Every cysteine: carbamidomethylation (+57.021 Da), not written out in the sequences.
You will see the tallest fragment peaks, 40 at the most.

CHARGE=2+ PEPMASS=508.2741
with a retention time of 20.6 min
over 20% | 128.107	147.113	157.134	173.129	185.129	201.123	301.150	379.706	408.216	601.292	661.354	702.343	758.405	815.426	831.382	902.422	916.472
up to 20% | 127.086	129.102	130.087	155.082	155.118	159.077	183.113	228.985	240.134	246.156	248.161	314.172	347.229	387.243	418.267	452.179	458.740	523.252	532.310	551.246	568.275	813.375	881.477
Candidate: VTGPENAVTK (0.99)
Modified residues: none | Molecular formula: C43H74N12O16 | Calculated monoisotopic mass: 1014.5346 Da | Intensity explained: 64% | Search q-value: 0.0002 | Neutral mass: 1014.534 Da | Residues the ladder does not order: none
Peak identities: 815.426 -> y8 | 173.129 -> a2 | 379.706 -> y7++ | 201.123 -> b2 | 916.472 -> y9 | 758.405 -> y7 | 661.354 -> y6 | 408.216 -> y8++ | 147.113 -> y1 | 532.310 -> y5 | 248.161 -> y2 | 127.086 -> internal-GP-CO | 129.102 -> y1-H2O | 240.134 -> b3-H2O | 458.740 -> y9++ | 159.077 -> internal-TG | 130.087 -> y1-NH3 | 418.267 -> y4 | 155.082 -> internal-GP | 183.113 -> b2-H2O | 347.229 -> y3

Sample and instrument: Sample details: organism: Metallosphaera javensis; material: whole cells; treatment: none (host monoculture). Peptides were generated by digestion with trypsin. Measured on Orbitrap Exploris 480 (HCD).